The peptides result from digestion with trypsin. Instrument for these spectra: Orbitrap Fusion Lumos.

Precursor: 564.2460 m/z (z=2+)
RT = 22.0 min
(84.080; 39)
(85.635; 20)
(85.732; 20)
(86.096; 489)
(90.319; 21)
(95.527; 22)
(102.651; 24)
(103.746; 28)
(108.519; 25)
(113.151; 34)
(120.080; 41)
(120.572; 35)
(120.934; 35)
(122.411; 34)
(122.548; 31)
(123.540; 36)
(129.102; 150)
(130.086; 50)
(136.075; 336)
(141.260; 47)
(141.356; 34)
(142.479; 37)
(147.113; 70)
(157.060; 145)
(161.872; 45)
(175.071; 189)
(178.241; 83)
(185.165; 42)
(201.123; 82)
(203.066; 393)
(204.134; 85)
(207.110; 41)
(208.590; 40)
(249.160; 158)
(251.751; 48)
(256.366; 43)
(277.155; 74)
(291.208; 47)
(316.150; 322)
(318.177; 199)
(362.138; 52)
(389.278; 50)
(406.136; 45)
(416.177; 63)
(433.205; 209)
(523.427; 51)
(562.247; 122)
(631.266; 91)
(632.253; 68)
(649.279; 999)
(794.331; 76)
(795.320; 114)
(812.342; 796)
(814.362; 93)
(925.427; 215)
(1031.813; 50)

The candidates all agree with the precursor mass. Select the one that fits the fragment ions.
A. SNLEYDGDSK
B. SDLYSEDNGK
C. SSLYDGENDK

Option B. Matched b and y ions per candidate: 1 for A, 10 for B and 3 for C.

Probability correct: 99%
Ion assignments: 84.080 (immonium K-17), 86.096 (immonium L/I), 129.102 (y1-18), 130.086 (y1-17), 136.075 (immonium Y), 147.113 (y1), 175.071 (a2), 203.066 (b2), 204.134 (y2), 249.160 (int(LY-28)), 277.155 (int(LY)), 316.150 (b3), 318.177 (y3), 416.177 (y4-17), 433.205 (y4), 562.247 (y5), 631.266 (y6-18), 632.253 (y6-17), 649.279 (y6), 794.331 (y7-18), 795.320 (y7-17), 812.342 (y7), 925.427 (y8)